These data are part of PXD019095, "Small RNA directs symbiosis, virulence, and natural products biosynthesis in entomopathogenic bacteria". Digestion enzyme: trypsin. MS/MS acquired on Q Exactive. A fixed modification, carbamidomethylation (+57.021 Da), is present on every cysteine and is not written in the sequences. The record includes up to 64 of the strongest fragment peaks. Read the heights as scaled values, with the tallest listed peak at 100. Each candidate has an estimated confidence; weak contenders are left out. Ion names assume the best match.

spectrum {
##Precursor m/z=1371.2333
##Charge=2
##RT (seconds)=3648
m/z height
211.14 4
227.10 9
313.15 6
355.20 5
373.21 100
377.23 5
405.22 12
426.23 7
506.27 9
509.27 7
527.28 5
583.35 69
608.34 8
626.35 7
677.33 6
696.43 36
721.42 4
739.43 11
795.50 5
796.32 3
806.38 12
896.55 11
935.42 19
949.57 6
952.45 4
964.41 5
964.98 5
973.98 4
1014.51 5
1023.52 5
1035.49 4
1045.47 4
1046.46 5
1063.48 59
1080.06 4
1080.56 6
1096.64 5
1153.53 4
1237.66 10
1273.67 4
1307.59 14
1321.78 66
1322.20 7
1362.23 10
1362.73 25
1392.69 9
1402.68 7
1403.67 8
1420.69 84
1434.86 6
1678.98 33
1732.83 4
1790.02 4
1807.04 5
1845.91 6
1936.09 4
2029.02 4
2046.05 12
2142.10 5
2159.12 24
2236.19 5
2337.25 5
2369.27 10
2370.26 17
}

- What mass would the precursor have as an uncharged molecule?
  Neutral mass: 2740.452 Da; formula: (m/z − 1.00728) × 2.

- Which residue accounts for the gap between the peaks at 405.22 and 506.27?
  The interval measures 101.05 and matches threonine (T), residue mass 101.05.

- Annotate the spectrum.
  211.14 -> internal-IP | 227.10 -> internal-PE | 313.15 -> internal-PSQ | 355.20 -> y3-H2O | 373.21 -> y3 | 377.23 -> a4 | 405.22 -> b4 | 426.23 -> internal-IPSQ | 506.27 -> b5 | 527.28 -> internal-PSQIT | 583.35 -> y5 | 626.35 -> internal-PSQITV | 677.33 -> b7 | 696.43 -> y6 | 795.50 -> y7 | 806.38 -> b8 | 896.55 -> y8 | 935.42 -> b9 | 964.98 -> b18-H2O++ | 973.98 -> b18++ | 1014.51 -> b19-H2O++ | 1023.52 -> b19++ | 1035.49 -> a10 | 1045.47 -> b10-H2O | 1046.46 -> b10-NH3 | 1063.48 -> b10 | 1080.06 -> b20++ | 1080.56 -> b20++ isotope | 1237.66 -> y22++ | 1307.59 -> b12 | 1321.78 -> y12 | 1362.23 -> precursor-H2O++ | 1362.73 -> precursor-H2O++ isotope | 1392.69 -> a13 | 1402.68 -> b13-H2O | 1403.67 -> b13-NH3 | 1420.69 -> b13 | 1434.86 -> y13 | 1678.98 -> y15 | 1732.83 -> b16 | 1790.02 -> y16-NH3 | 1807.04 -> y16 | 1845.91 -> b17 | 1936.09 -> y17 | 2029.02 -> b19-NH3 | 2046.05 -> b19 | 2142.10 -> b20-NH3 | 2159.12 -> b20 | 2236.19 -> y20 | 2337.25 -> y21 | 2369.27 -> b22 | 2370.26 -> b22 isotope

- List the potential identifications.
  VPAHTGNEEQPFIPSQITVLPIPEK (confidence 99%)

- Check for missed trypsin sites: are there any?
  Zero.

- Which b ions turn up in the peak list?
  b4, b5, b7, b8, b9, b10, b12, b13, b16, b17, b18, b19, b20 and b22.

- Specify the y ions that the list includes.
  y3, y5, y6, y7, y8, y12, y13, y15, y16, y17, y20, y21 and y22.